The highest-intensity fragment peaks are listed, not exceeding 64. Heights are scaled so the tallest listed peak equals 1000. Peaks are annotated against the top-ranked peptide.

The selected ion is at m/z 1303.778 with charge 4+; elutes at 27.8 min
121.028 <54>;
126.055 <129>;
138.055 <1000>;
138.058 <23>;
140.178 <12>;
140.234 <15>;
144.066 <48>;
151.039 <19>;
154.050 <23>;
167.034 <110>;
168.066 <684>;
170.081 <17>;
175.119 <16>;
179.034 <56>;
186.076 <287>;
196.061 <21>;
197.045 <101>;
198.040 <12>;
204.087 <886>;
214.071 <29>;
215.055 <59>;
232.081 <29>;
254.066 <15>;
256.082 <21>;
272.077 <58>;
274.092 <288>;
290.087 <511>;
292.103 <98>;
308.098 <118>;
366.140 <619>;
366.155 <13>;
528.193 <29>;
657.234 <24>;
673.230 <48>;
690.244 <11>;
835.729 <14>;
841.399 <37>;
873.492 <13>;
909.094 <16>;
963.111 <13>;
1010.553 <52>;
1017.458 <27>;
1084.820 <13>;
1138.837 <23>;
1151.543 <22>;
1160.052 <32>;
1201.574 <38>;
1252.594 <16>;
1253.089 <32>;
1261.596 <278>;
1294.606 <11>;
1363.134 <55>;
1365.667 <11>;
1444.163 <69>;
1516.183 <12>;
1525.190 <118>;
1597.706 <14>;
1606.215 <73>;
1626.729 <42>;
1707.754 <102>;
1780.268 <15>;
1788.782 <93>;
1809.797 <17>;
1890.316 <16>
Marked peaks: none
Candidate: unknown

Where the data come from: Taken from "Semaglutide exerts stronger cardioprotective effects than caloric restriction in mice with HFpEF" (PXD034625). The sample was sourced from Mus musculus. The sample: material: blood plasma. Proteolysis was carried out with trypsin. How were the ions fragmented? By HCD.